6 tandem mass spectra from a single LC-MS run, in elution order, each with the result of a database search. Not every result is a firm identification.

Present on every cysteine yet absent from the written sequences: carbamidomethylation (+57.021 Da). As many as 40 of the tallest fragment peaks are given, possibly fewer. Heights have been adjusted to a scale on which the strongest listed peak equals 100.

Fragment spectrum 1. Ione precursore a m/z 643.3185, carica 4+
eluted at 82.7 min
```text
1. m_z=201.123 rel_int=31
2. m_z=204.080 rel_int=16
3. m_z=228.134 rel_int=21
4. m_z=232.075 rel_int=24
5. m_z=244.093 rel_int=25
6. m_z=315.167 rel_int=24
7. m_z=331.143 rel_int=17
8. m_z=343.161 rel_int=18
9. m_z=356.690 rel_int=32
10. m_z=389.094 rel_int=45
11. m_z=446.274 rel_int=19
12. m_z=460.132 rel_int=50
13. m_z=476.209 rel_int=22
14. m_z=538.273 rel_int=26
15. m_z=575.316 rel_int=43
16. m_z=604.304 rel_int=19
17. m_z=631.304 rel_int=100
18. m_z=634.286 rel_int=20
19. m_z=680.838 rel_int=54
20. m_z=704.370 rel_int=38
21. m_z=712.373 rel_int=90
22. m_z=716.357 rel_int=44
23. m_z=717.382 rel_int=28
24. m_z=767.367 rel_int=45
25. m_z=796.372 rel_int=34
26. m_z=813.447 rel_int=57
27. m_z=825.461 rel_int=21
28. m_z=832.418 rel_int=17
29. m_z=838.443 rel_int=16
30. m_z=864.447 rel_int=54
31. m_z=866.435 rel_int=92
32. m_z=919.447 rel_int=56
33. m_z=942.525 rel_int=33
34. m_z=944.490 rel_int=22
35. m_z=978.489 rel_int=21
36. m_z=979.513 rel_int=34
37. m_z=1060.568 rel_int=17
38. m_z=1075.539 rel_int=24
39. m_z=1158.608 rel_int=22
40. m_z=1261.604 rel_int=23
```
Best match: VLGHESSGVICAVGEGVSDLKEGDR
How sure: 99%
Explained peaks:
| m/z | ion |
|---|---|
| 631.304 | y12++ |
| 866.435 | b9+ |
| 919.447 | y8+ |
| 680.838 | y13++ |
| 767.367 | b8+ |
| 716.357 | y14++ |
| 979.513 | b10+ |
| 796.372 | y15++ |
| 717.382 | y6+ |
| 538.273 | y10++ |
| 244.093 | internal GEG |
| 1075.539 | y10+ |
| 232.075 | internal CA |
| 315.167 | internal KEG |
| 1261.604 | y12+ |
| 476.209 | y4+ |
| 228.134 | internal AVG |
| 604.304 | y5+ |
| 343.161 | internal VGEG |
| 832.418 | y7+ |
| 331.143 | internal CAV |
| 204.080 | internal CA-CO |
| 838.443 | a9+ |

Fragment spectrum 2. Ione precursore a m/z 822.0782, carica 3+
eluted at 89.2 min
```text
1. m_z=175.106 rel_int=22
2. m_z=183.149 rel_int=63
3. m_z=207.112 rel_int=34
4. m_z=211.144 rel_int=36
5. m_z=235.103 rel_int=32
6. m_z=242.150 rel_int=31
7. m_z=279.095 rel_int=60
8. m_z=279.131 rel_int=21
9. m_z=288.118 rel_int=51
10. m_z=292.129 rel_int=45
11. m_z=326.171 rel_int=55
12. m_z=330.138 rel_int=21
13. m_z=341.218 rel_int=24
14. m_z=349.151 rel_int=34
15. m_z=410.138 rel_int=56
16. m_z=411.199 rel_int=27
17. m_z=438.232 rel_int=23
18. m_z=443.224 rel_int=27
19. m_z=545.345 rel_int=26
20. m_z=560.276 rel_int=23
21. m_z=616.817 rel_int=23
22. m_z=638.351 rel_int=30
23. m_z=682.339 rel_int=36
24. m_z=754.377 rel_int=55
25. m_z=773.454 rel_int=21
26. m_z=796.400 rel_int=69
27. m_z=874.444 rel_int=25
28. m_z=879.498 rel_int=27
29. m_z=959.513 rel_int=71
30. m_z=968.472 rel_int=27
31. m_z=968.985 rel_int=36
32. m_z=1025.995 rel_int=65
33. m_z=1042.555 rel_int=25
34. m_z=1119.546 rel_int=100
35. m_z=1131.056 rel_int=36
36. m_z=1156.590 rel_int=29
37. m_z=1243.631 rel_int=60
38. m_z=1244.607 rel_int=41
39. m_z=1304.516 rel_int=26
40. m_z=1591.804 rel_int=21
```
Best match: TTPLDSTGVPHILEHTALCGSEK with an M+1 precursor
How sure: 90%
Explained peaks:
| m/z | ion |
|---|---|
| 796.400 | y14++ |
| 1025.995 | y19++ |
| 754.377 | y21+++ |
| 1244.607 | y11+ |
| 1131.056 | y21++ |
| 968.472 | y18++ |
| 874.444 | y16++ |
| 175.106 | a2+ |
| 1591.804 | y14+ |

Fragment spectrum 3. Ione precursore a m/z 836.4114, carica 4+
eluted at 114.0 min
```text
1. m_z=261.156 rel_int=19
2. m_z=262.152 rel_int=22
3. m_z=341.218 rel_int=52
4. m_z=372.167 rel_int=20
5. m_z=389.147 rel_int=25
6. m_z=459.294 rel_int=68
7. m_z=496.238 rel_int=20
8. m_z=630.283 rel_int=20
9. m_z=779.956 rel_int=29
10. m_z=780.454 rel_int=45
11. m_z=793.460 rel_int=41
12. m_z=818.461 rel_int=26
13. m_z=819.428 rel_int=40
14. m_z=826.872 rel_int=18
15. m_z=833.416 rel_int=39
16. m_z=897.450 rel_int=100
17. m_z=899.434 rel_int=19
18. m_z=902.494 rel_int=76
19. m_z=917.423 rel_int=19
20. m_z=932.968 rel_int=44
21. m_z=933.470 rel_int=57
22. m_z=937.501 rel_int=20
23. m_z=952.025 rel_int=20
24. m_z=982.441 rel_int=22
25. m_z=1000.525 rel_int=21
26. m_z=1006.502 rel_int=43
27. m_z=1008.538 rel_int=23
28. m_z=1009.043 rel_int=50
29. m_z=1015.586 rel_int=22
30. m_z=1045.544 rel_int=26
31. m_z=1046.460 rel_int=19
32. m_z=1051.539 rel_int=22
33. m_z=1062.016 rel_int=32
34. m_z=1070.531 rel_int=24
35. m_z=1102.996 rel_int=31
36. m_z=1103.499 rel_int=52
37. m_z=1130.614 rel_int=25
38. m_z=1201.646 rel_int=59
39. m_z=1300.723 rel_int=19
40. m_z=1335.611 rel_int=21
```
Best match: MQELQSSIGEVQFAPCQMLLDYAKDPSKK with an M+1 precursor
How sure: 90%
Explained peaks:
| m/z | ion |
|---|---|
| 897.450 | y15++ |
| 459.294 | y4+ |
| 933.470 | y16++ M+1 |
| 1103.499 | b10+ |
| 932.968 | y16++ |
| 1006.502 | y17++ |
| 1062.016 | y18-NH3++ |
| 389.147 | b3+ |
| 1070.531 | y18++ |
| 1051.539 | y9+ |
| 630.283 | b5+ |
| 899.434 | b8-H2O+ |

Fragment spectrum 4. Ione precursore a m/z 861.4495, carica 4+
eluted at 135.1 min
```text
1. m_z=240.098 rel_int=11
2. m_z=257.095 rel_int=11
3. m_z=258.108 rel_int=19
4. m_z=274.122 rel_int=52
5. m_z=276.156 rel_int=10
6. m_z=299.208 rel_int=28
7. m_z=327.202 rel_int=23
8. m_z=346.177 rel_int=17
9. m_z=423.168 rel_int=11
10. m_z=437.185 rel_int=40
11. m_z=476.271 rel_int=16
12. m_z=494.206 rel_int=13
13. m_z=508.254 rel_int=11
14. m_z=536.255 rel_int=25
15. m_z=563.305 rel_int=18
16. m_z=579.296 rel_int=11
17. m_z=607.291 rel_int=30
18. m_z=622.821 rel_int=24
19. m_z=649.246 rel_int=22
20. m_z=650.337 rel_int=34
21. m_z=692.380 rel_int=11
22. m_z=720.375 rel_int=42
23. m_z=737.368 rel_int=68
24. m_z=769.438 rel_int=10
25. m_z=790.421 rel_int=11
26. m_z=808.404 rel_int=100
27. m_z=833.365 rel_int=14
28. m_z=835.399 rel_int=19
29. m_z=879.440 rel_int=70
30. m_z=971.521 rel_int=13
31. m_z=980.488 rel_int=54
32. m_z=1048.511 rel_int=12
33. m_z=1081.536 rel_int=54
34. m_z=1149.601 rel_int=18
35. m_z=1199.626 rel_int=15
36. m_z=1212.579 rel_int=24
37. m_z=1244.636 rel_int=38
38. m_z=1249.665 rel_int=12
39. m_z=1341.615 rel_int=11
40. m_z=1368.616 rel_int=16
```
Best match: GVGIISEGTETVEDIAERLNIPVEEVDETKAK with an M+2 precursor
How sure: 55%
Explained peaks:
| m/z | ion |
|---|---|
| 1244.636 | y11+ |
| 299.208 | a4+ |
| 622.821 | y11++ |
| 327.202 | b4+ |
| 1149.601 | y20++ |
| 1249.665 | y22++ |
| 1048.511 | y9+ |
| 790.421 | y7+ |

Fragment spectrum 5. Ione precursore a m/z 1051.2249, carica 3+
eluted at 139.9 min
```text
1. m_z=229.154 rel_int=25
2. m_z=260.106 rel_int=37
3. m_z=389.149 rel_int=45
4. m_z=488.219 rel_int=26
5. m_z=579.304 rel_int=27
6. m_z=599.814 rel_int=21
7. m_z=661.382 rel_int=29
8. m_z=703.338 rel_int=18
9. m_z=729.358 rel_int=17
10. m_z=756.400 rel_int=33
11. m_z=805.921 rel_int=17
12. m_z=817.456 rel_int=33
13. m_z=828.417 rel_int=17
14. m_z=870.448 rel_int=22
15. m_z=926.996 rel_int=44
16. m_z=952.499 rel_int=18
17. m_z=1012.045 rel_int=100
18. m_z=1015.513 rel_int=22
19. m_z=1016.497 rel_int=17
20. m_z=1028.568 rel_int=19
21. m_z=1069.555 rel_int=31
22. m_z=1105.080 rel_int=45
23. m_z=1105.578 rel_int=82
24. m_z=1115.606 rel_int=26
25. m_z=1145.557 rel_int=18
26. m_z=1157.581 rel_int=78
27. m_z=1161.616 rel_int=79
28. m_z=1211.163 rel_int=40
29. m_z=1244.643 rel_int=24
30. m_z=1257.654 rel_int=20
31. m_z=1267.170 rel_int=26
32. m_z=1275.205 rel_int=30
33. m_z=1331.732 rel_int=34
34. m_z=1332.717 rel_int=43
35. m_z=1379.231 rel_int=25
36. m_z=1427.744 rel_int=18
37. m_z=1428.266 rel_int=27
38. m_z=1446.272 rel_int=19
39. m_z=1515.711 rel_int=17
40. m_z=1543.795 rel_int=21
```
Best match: MQEVLQVLADGIGYPVDQIRPWPLQQR with an M+2 precursor
How sure: 90%
Explained peaks:
| m/z | ion |
|---|---|
| 1012.045 | y17++ |
| 1105.578 | y19++ M+1 |
| 1161.616 | y20++ |
| 1105.080 | y19++ |
| 389.149 | b3+ |
| 926.996 | y15++ |
| 1211.163 | y21++ |
| 260.106 | b2+ |
| 1331.732 | y23++ |
| 1069.555 | y18++ |
| 1275.205 | y22++ |
| 661.382 | y10++ |
| 488.219 | b4+ |
| 828.417 | b7+ |
| 729.358 | b6+ |

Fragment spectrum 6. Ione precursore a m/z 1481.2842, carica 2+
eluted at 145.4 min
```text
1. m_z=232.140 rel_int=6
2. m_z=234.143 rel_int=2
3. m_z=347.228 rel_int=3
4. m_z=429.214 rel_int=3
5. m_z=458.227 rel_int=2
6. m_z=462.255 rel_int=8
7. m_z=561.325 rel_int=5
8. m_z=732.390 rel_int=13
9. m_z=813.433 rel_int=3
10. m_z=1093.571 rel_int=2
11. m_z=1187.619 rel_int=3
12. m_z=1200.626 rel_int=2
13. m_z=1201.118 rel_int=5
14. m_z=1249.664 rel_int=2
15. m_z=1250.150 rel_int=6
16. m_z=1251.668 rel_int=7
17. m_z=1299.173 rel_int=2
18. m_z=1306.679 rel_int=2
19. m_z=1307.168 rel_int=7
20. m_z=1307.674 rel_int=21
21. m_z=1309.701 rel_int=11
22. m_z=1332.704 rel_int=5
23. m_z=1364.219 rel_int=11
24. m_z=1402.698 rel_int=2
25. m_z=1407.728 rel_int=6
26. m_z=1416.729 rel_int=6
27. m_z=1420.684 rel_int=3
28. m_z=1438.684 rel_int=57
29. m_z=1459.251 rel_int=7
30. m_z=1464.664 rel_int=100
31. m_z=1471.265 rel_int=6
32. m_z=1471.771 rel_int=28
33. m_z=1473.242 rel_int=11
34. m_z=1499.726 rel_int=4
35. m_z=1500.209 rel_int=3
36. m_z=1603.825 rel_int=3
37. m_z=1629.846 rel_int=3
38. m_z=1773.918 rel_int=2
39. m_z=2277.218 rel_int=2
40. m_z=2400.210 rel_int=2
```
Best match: KVDDLLENFLGIRDEELAN(deam)TLVDLSK with an M+1 precursor
How sure: 90%
Explained peaks:
| m/z | ion |
|---|---|
| 1471.771 | parent-H2O++ |
| 1307.674 | b23++ |
| 1364.219 | b24++ |
| 1309.701 | y23++ |
| 462.255 | y4+ |
| 1416.729 | y25++ |
| 1407.728 | b25++ |
| 1250.150 | b22++ |
| 1201.118 | b21++ M+1 |
| 561.325 | y5+ |
| 1332.704 | y12+ |
| 813.433 | b7+ |
| 1603.825 | y14+ |
| 1187.619 | b10+ |
| 347.228 | y3+ |
| 1200.626 | b21++ |
| 1773.918 | y16+ |
| 1299.173 | b23-NH3++ |
| 2400.210 | b21+ |
| 234.143 | y2+ |
| 1093.571 | b19++ |
| 458.227 | b4+ |

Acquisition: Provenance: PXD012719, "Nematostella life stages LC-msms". Taxonomy: Nematostella vectensis. The study compares proteomes, especially toxin abundances, across life stages of the sea anemone Nematostella vectensis. Unfertilized eggs (4 replicates) were re-run separately from other stages to avoid carry-over of abundant adult toxins, and one adult female sample was re-run for comparability with the earlier dataset. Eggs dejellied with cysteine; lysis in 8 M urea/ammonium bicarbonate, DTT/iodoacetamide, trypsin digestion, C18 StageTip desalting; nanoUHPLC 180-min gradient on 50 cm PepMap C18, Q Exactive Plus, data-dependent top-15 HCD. The peptides result from digestion with trypsin. Note that fragmentation was by HCD.